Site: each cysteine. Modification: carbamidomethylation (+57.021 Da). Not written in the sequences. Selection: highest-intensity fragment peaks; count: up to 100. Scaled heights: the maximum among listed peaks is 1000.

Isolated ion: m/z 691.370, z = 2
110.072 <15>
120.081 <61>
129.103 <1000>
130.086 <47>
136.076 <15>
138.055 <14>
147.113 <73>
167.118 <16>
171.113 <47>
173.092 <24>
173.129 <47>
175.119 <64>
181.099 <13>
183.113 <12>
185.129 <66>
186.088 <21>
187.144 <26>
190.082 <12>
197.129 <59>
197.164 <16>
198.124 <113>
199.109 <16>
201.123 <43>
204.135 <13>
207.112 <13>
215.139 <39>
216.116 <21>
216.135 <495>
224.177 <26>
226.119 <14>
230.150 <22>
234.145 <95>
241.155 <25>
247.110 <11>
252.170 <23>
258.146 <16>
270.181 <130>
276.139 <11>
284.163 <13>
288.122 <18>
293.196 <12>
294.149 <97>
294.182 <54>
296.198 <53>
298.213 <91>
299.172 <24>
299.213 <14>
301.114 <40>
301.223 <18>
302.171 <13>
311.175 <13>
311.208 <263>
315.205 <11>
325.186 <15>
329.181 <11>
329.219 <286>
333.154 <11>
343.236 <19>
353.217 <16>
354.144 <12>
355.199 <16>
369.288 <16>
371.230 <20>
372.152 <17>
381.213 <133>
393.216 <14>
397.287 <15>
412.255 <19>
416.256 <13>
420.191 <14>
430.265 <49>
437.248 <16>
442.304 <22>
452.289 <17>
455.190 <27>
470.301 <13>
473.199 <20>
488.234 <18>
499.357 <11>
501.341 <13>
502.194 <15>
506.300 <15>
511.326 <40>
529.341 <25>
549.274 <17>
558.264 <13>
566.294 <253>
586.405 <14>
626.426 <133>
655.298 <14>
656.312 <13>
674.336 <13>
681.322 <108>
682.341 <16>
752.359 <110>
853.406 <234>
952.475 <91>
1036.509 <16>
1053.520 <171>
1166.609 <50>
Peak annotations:
129.10: y1-H2O
216.14: b2
329.22: b3
311.21: b3-H2O
566.29: y5
853.41: y8
1053.52: y10
381.21: y3
198.12: b2-H2O
752.36: y7
681.32: y6
234.15: y2
952.48: y9
147.11: y1
120.08: F immonium
197.13: internal IT-H2O
1166.61: y11
430.27: b4
130.09: y1-NH3
173.13: internal TV-CO
201.12: internal TV
301.11: internal DGQ
511.33: b5-H2O
215.14: internal IT
187.14: internal IT-CO
173.09: internal TA
442.30: internal KITV
186.09: internal GQ
412.26: b4-H2O
343.24: internal KIT
288.12: internal TAD
301.22: a3
372.15: internal ADGQ
199.11: b2-NH3
420.19: internal GQFS
302.17: internal TVT
284.16: internal TVT-H2O
183.11: internal TV-H2O
333.15: internal GQF
Peptide: SKITVTADGQFSK
Certainty: 0.99
PTMs: none; Intensity explained: 73%; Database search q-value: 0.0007; Residues whose order the peaks leave open: S1-K2, G9-Q10

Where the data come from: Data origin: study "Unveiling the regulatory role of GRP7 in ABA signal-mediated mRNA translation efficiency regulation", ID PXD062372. The sample originates from Arabidopsis thaliana. Conditions of this sample: material: seedlings, 3 days old; strain: Col-0; genotype: pACTIN2::FLAG-eL18y transgenic; extract: anti-FLAG immunoprecipitate; method: in-gel digest, nanoLC-MS/MS Q Exactive. Digestion: trypsin. For these spectra the fragmentation method was HCD.